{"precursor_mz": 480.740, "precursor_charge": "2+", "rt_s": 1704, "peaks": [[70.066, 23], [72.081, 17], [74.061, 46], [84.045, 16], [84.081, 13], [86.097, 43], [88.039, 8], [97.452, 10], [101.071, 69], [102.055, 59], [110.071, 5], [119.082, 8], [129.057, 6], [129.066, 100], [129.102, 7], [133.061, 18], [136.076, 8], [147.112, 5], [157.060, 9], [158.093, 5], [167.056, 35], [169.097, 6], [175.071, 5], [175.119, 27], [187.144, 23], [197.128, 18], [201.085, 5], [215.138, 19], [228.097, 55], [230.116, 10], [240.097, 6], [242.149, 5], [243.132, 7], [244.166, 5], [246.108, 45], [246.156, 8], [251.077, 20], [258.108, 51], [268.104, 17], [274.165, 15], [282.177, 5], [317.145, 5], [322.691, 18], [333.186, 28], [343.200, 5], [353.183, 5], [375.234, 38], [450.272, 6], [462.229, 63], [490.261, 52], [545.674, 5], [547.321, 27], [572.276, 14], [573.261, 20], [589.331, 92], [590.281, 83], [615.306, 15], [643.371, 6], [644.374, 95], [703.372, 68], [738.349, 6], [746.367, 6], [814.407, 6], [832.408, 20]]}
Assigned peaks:
175.119 → y1
246.156 → y2
333.186 → y3
462.229 → y4
590.281 → y5
703.372 → y6
832.408 → y7
129.066 → b2
258.108 → b3
158.093 → y1-NH3
572.276 → y5-H2O
573.261 → y5-NH3
814.407 → y7-H2O
240.097 → b3-H2O
353.183 → b4-H2O
101.071 → a2
230.116 → a3
201.085 → internal AE
215.138 → internal EL-CO
242.149 → internal LQ
243.132 → internal EL
84.045 → immonium E-H2O
86.097 → immonium L/I
102.055 → immonium E
Peptide call: GAELQESAR
How sure: 99%
Modified residues: none
Monoisotopic mass: 959.4672 Da
Explained intensity: 48%
Bond coverage: 7 of 8
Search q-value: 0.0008
Order taken from the database: G1-A2

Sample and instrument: The protease here was trypsin. Spectra from Q Exactive Plus.